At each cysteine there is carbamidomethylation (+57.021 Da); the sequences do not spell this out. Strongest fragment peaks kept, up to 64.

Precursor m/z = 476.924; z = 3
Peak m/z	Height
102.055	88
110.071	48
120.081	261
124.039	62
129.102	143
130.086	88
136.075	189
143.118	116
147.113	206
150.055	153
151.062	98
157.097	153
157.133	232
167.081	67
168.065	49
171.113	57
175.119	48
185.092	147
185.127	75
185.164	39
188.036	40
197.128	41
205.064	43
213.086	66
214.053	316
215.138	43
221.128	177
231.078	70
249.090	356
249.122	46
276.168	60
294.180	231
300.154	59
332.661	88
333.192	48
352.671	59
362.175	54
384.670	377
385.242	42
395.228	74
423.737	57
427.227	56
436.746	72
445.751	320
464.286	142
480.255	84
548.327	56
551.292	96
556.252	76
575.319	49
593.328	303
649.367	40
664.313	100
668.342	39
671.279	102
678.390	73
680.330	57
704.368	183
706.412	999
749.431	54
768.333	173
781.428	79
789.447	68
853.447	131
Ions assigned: 175.12: y1 +R, 276.17: y2 +T, 333.19: y3 +G, 480.26: y4 +F, 551.29: y5 +A, 680.33: y6 +E, 678.39: b7, 749.43: b8 +A, 102.06: imm E, 110.07: imm H, 120.08: imm F
Potential peptides:
- HVLLSGAAEAFGTR | fairly high, 90%
PTMs: none
Intensity explained: 11%
Bond coverage: 7 of 13
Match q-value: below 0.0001
Stretches of unproven order: H1-A7
Likely co-fragmented peptide: TM[+15.9949]IEGIFK (2+), giving 147.11: y1, 249.09: b2, 294.18: y2, 362.18: b3, 464.29: y4, 593.33: y5, 706.41: y6, 853.45: y7

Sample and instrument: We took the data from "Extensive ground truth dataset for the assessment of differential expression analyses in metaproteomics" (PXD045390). The digestion used trypsin. For these measurements the instrument was Orbitrap Exploris 480 and fragmentation was done by HCD.